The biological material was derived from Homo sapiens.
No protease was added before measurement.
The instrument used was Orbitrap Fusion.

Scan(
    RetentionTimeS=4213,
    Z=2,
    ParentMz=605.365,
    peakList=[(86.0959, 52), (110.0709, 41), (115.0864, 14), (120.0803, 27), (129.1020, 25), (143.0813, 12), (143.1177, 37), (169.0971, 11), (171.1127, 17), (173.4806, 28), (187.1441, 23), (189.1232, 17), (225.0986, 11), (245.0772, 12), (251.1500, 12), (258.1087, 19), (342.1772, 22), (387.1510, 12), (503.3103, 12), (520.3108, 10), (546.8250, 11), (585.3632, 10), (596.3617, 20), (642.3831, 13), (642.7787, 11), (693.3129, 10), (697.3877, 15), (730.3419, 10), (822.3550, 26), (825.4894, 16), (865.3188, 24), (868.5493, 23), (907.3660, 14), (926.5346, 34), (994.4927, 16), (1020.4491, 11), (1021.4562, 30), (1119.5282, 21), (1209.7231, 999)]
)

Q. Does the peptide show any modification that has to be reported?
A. Nope.

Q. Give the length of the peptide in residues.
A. 11 residues long.

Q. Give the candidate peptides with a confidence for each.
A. GILTKELLHSV
Reliability: secure

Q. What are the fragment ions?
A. immonium L/I at 86.0959 | immonium H at 110.0709 | a2 at 143.1177 | b2 at 171.1127 | y3 at 342.1772 | b9++ at 503.3103 | y9++ at 520.3108 | b10++ at 546.8250 | prec-H2O++ at 596.3617 | b6 at 642.3831 | y6 at 697.3877 | y7 at 825.4894 | b8 at 868.5493 | y8 at 926.5346 | prec at 1209.7231

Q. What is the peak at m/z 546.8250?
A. m/z 546.8250 is assigned as b10++, that is, the first 10 residues (GILTKELLHS), charge 2+.

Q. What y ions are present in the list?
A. y3, y6, y7, y8 and y9.

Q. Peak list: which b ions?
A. b2, b6, b8, b9 and b10.